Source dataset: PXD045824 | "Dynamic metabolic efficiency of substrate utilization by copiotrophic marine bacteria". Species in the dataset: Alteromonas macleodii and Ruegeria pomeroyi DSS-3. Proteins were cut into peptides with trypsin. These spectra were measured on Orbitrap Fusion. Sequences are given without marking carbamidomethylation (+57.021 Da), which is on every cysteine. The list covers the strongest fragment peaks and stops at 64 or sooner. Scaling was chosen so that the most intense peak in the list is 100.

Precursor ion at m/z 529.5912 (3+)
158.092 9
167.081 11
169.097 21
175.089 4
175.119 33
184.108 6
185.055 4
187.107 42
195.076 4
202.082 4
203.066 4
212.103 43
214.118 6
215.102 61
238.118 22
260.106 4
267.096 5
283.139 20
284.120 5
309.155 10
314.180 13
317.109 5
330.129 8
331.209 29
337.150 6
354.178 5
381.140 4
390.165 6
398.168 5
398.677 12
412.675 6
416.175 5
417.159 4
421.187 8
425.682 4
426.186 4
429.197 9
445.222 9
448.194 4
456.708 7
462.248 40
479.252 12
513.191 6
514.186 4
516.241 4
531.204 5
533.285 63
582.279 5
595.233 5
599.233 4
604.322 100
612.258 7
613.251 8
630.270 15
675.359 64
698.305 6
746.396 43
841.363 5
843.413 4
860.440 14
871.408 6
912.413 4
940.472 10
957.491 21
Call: VDVDSNPNAAAAMGVR
Posterior probability: 99%
Could also be: -
Modifications: none
Elemental formula: C64H107N21O24S
Error: -0.1 ppm
Share of listed intensity explained: 79%
Bonds covered: 11 of 15
Source protein: Thioredoxin (trx, Q5LLP8)
Residues whose order the peaks leave open: V1-D2, V3-D4, S5-N6, G14-V15
Labelled peaks:
y1 175.119
y3 331.209
y4 462.248
y5 533.285
y6 604.322
y7 675.359
y8 746.396
y9 860.440
y10 957.491
y10^2+ 479.252
b2 215.102
b4 429.197
b6 630.270
b8 841.363
y1-NH3 158.092
y3-NH3 314.180
y4-NH3 445.222
y9-NH3 843.413
y10-NH3 940.472
b6-H2O 612.258
b6-NH3 613.251
a2 187.107
int(NP-CO) 184.108
int(DS-H2O) 185.055
int(SN) 202.082
int(DS) 203.066
int(NP) 212.103
int(AAA) 214.118
int(AMG) 260.106
int(PNA) 283.139
int(DSN) 317.109
int(DVD) 330.129
int(PNAA) 354.178
int(VDSN) 416.175
int(DVDS) 417.159